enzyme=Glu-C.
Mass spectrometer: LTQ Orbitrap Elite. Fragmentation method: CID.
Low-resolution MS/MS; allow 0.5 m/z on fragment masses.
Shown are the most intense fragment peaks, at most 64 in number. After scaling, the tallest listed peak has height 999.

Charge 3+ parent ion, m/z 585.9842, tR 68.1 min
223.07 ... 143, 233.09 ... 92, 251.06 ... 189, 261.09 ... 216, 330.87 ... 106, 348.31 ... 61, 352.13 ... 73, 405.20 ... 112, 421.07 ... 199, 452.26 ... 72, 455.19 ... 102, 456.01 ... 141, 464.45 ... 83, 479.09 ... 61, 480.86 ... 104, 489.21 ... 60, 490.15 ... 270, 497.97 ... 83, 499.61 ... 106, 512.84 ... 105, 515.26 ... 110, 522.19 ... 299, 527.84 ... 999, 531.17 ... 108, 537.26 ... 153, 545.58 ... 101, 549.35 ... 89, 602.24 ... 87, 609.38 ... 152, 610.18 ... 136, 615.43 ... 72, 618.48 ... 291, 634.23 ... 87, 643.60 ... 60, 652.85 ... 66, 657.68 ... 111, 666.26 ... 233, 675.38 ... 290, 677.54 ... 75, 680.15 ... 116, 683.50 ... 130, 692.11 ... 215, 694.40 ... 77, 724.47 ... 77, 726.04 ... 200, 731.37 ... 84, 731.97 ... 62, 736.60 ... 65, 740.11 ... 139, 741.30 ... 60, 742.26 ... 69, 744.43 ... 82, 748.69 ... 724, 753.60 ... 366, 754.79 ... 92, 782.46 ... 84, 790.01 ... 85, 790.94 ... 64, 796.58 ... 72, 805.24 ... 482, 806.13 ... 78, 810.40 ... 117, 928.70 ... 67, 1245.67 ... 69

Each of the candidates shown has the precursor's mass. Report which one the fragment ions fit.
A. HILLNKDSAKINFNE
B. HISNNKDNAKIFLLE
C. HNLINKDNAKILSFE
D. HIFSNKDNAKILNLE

It is B, HISNNKDNAKIFLLE. b and y ion matches: 4 for A, 14 for B, 4 for C and 9 for D.

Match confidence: confident, 99%
Assigned peaks: 223.07 a_2, 233.09 b_2-H2O, 251.06 b_2, 261.09 y_2, 405.20 b_7++, 452.26 b_4, 497.97 b_9++, 499.61 b_13+++, 537.26 b_14+++, 609.38 b_11-H2O++, 618.48 b_11++, 634.23 y_5, 652.85 y_11++, 692.11 b_12++, 694.40 b_6, 744.43 y_6-H2O or y_13-H2O++, 748.69 b_13++, 753.60 y_13++, 805.24 b_14++, 810.40 y_14++